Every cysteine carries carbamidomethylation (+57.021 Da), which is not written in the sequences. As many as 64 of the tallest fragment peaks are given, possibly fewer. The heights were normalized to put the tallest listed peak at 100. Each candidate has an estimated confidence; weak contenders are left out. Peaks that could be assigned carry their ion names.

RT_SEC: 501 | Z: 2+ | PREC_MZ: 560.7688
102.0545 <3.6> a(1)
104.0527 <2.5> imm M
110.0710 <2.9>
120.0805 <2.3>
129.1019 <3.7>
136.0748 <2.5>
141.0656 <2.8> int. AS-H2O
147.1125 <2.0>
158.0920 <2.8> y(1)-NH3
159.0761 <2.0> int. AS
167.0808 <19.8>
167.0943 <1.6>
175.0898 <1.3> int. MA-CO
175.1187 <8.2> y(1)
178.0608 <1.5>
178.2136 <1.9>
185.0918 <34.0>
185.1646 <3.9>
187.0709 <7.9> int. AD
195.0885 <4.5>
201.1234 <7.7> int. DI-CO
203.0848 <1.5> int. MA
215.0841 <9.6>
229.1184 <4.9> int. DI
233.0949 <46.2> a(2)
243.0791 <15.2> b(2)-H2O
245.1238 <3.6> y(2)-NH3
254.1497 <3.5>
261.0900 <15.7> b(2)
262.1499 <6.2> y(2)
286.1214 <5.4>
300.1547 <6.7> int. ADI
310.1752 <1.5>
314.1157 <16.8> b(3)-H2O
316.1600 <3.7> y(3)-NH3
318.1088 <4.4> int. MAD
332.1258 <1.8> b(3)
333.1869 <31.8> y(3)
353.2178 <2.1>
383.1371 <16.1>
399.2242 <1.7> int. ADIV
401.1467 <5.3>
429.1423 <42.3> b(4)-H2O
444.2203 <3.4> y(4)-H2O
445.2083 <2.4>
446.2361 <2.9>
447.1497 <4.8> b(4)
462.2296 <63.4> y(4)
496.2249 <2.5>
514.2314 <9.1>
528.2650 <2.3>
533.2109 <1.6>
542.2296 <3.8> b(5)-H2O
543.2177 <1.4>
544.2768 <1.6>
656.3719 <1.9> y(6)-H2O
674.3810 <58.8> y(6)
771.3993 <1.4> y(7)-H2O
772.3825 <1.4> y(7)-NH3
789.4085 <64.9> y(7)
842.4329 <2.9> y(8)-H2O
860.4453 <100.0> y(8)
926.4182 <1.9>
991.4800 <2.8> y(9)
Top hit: EMADIVEASR
ID confidence: 0.99
Molecular formula: C45H77N13O18S | Theoretical neutral mass: 1119.5230 Da | Precursor mass error: +0.0 ppm | Share of listed intensity explained: 79% | Bonds covered: 8 of 9 | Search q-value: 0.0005 | Precursor neutral mass: 1119.523 Da | Residues the ladder does not order: I5-V6

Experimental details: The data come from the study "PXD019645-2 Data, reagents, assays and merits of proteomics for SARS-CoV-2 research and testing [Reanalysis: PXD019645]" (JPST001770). Proteins were cut into peptides with trypsin. The spectra were recorded on Orbitrap Fusion Lumos.